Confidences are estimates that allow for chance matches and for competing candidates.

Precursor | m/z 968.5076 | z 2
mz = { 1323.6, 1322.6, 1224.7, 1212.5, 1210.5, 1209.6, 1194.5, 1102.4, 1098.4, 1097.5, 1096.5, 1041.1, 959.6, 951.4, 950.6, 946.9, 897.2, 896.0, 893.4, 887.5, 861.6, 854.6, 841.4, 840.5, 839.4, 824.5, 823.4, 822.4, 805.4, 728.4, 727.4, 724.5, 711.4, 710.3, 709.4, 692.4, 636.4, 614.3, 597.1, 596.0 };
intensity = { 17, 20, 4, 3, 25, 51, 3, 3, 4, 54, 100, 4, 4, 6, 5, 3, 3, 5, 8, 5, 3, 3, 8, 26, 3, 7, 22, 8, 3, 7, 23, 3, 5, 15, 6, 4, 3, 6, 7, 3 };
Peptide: NLADSLIIPFQVEDYAK
Est. probability: 0.90
Modified residues: none; Mass error: +0.9 ppm; Matched intensity: 82%; Backbone bonds with an ion: 4 of 16; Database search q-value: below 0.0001
Labelled peaks:
- y9, 1096.5
- y10, 1209.6
- y11, 1322.6
- b6, 614.3
- b7, 727.4
- b8, 840.5
- b11, 1212.5
- b7-H2O, 709.4
- b7-NH3, 710.3
- b8-H2O, 822.4
- b8-NH3, 823.4
- precursor-H2O 2+, 959.6
- b7-NH3 13C, 711.4
- b7 13C, 728.4
- b8-NH3 13C, 824.5
- b8 13C, 841.4
- y9 13C, 1097.5
- y10 13C, 1210.5
- y11 13C, 1323.6

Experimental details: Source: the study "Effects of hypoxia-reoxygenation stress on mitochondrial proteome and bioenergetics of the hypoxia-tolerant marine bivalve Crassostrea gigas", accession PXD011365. Species of origin: Magallana gigas. Sample conditions: material: gill mitochondria; extract: phosphoprotein-enriched mitochondrial proteins. Digestion of the proteins employed trypsin. Fragments were measured at unit resolution, so match them within 0.5 m/z.